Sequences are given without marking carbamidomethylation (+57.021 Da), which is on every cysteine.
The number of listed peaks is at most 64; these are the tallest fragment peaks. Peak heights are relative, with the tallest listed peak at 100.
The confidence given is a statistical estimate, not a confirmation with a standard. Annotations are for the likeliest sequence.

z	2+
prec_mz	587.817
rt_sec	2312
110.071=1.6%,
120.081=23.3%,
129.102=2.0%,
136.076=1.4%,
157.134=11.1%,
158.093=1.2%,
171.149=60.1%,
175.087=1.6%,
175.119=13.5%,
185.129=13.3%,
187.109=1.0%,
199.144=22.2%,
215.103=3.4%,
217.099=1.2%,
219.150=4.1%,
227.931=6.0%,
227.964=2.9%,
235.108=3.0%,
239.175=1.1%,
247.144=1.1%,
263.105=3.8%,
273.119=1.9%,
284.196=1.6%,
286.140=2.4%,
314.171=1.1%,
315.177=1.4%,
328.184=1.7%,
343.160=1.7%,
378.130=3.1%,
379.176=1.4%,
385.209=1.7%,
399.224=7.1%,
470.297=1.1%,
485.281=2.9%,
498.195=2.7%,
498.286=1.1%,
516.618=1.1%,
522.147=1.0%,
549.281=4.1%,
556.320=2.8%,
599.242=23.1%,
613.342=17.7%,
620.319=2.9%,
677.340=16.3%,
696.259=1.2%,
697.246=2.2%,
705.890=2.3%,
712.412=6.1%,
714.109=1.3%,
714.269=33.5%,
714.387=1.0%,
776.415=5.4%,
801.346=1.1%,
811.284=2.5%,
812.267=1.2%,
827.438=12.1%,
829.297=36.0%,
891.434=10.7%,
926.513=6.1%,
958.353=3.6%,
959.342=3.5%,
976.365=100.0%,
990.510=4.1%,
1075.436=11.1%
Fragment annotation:
y1 +R	175.119
y3 +GM[Oxidation]	379.176
y5 +GL	549.281
y6 +A	620.319
y7 +G	677.340
y8 +V	776.415
y9 +D	891.434
y10 +V	990.510
b2 +AL	185.129
b3 +V	284.196
b4 +D	399.224
y1-17	158.093
y3-64	315.177
y5-64	485.281
y6-64	556.320
y7-64	613.342
y8-64	712.412
y9-64	827.438
a2	157.134
Sequence: ALVDVGAGLGM[Oxidation]R, 99%
Calculated monoisotopic mass: 1173.6176 Da | Explained intensity: 26% | Cleavages seen: 8 of 11 | Species: Heterocephalus glaber | Observed mass: 1173.619 Da | Residues whose order the peaks leave open: A1-L2, G8-L9, G10-M11

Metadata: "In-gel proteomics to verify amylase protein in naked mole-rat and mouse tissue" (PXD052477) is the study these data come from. Organisms in this study: Mus musculus and Heterocephalus glaber. Experimental condition: extract: in-gel tryptic digest. Digestion of the proteins employed trypsin. Precursors were fragmented using HCD; instrument: Orbitrap Exploris 480.